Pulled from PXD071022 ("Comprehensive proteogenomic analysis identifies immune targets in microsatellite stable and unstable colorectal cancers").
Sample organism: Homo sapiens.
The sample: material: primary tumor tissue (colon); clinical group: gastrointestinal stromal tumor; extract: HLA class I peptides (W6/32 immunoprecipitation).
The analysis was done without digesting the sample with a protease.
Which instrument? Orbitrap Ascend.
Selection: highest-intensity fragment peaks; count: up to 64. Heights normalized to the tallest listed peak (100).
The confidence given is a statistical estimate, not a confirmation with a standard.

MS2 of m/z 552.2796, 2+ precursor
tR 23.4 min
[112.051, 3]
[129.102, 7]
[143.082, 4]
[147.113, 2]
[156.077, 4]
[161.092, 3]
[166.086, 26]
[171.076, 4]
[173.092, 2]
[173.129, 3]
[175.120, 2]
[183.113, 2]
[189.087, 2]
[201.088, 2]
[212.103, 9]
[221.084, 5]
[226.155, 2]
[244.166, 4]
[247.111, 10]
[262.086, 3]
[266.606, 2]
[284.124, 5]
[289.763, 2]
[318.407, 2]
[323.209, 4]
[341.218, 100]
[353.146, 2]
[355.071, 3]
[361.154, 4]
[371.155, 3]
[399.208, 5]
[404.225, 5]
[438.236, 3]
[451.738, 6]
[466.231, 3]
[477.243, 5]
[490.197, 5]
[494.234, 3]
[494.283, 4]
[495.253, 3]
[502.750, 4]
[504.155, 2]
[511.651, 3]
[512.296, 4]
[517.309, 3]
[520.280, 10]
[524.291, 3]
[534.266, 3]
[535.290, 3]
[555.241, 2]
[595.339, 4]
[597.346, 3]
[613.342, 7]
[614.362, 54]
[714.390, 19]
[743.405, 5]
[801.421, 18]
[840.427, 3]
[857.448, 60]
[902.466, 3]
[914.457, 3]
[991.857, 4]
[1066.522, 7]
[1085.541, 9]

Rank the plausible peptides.
1. VM(+15.99)NEPITQR, almost certain, 99%

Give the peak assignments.
857.448 [y7] | 614.362 [y5] | 247.111 [b2] | 520.280 [precursor-CH4SO++] | 490.197 [b4] | 404.225 [y3] | 743.405 [y6] | 361.154 [b3] | 502.750 [y8++] | 840.427 [y7-NH3] | 494.234 [y8-NH3++] | 517.309 [y4] | 183.113 [b2-CH4SO] | 175.120 [y1]

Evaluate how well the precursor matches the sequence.
The calculated m/z is 552.2793, so the error is +0.5 ppm.

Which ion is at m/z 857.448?
The signal at m/z 857.448 corresponds to y7, namely the last 7 residues (NEPITQR), charge 1+.

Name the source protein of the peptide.
FRAS1-related extracellular matrix protein 1 (FREM1, Q5H8C1), residues 63 to 71.